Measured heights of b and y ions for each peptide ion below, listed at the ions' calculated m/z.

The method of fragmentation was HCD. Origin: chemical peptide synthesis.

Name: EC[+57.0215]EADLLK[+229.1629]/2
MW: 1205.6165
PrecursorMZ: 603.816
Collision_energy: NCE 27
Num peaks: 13
290.081 23 b2
376.276 99 y1
419.123 11 b3
489.360 100 y2
490.160 5 b4
539.294 3 y7++
602.444 45 y3
605.187 12 b5
717.471 50 y4
718.271 9 b6
788.508 32 y5
831.355 2 b7
917.551 24 y6

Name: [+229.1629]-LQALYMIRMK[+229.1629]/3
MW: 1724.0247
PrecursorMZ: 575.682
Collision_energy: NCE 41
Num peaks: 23
332.212 4 y3++
343.254 59 b1
376.276 78 y1
388.754 6 y4++
454.275 4 y5++
471.313 52 b2
507.316 70 y2
535.806 7 y6++
542.350 96 b3
592.348 8 y7++
609.865 16 b8++
627.867 16 y8++
655.434 100 b4
663.417 7 y3
691.896 45 y9++
818.497 73 b5
907.542 13 y5
949.538 29 b6
1062.622 10 b7
1070.605 22 y6
1183.689 16 y7
1254.726 14 y8
1382.785 8 y9

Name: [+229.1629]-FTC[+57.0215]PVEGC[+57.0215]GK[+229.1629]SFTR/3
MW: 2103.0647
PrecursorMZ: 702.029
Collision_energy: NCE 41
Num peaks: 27
175.119 52 y1
276.167 8 y2
377.239 47 b1
423.235 8 y3
462.777 3 y6++
478.286 42 b2
510.267 10 y4
542.792 2 y7++
571.303 29 y8++
635.824 6 y9++
638.317 100 b3
685.358 6 y10++
733.885 26 y11++
735.370 4 b4
797.910 3 b10++
813.900 15 y12++
834.438 17 b5
924.546 5 y6
963.481 12 b6
965.484 6 b13++
1020.502 4 b7
1084.577 5 y7
1141.599 22 y8
1237.554 4 b9
1270.641 19 y9
1369.710 7 y10
1466.762 27 y11

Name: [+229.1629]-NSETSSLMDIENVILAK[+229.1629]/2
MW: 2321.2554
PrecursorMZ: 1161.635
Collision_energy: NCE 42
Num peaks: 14
344.213 58 b1
376.276 100 y1
431.245 34 b2
447.313 61 y2
560.288 69 b3
560.397 62 y3
661.335 42 b4
673.481 35 y4
748.367 42 b5
835.399 54 b6
948.484 45 b7
1015.635 10 y7
1079.524 23 b8
1194.551 65 b9

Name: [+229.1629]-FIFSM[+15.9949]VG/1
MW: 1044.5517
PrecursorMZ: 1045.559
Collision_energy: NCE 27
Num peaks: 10
322.143 2 y3
377.239 55 b1
409.175 3 y4
490.323 100 b2
556.244 2 y5
637.391 79 b3
669.328 4 y6
724.423 59 b4
871.459 49 b5
970.527 53 b6